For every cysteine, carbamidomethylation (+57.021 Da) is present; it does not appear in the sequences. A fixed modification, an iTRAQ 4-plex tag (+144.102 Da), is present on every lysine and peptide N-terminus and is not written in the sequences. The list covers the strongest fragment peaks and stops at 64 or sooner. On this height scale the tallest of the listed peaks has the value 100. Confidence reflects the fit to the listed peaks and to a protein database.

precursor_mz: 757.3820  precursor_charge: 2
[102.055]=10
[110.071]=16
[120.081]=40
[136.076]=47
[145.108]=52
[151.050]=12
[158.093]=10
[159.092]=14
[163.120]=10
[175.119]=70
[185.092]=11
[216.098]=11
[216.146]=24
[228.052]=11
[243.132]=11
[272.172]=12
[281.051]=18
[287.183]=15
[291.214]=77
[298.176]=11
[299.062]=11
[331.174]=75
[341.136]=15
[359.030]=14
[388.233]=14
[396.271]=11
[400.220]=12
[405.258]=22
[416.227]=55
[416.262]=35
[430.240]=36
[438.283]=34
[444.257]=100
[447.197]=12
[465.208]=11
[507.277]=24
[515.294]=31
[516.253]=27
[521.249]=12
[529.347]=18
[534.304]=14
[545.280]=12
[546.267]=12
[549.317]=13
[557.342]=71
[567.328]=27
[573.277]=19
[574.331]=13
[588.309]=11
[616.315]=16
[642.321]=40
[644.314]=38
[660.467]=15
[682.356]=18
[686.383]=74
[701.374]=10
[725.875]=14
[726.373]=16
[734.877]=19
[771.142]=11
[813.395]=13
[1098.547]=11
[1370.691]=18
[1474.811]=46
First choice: AAEVWMDEFK
Conf.: confident
PTMs: only the fixed ones
Formula: C64[13C]6H104N14[15N]2O19S
Precursor error: -2.1 ppm
Bonds covered: 9 of 9
Organism: Mus musculus
Residues whose order the peaks leave open: none
Fragment assignments:
[102.055]=10 immonium E
[110.071]=16 n/a
[120.081]=40 immonium F
[136.076]=47 n/a
[145.108]=52 cleaved tag
[151.050]=12 n/a
[158.093]=10 n/a
[159.092]=14 immonium W
[163.120]=10 n/a
[175.119]=70 n/a
[185.092]=11 n/a
[216.098]=11 n/a
[216.146]=24 b1
[228.052]=11 n/a
[243.132]=11 n/a
[272.172]=12 n/a
[281.051]=18 n/a
[287.183]=15 b2
[291.214]=77 y1
[298.176]=11 n/a
[299.062]=11 n/a
[331.174]=75 n/a
[341.136]=15 n/a
[359.030]=14 n/a
[388.233]=14 a3
[396.271]=11 n/a
[400.220]=12 n/a
[405.258]=22 n/a
[416.227]=55 b3
[416.262]=35 n/a
[430.240]=36 n/a
[438.283]=34 y2
[444.257]=100 n/a
[447.197]=12 n/a
[465.208]=11 n/a
[507.277]=24 n/a
[515.294]=31 b4
[516.253]=27 n/a
[521.249]=12 n/a
[529.347]=18 n/a
[534.304]=14 n/a
[545.280]=12 n/a
[546.267]=12 n/a
[549.317]=13 y3-H2O
[557.342]=71 n/a
[567.328]=27 y3
[573.277]=19 n/a
[574.331]=13 n/a
[588.309]=11 n/a
[616.315]=16 n/a
[642.321]=40 n/a
[644.314]=38 n/a
[660.467]=15 n/a
[682.356]=18 y4
[686.383]=74 n/a
[701.374]=10 b5
[725.875]=14 n/a
[726.373]=16 n/a
[734.877]=19 n/a
[771.142]=11 n/a
[813.395]=13 y5
[1098.547]=11 y7
[1370.691]=18 n/a
[1474.811]=46 n/a

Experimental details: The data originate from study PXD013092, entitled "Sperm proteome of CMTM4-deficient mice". Species: Mus musculus. Sample conditions: material: sperm; itraq mix: Cmtm4 knockout and wild type. Peptides were produced with trypsin as the protease. What were the spectra measured on? Q Exactive.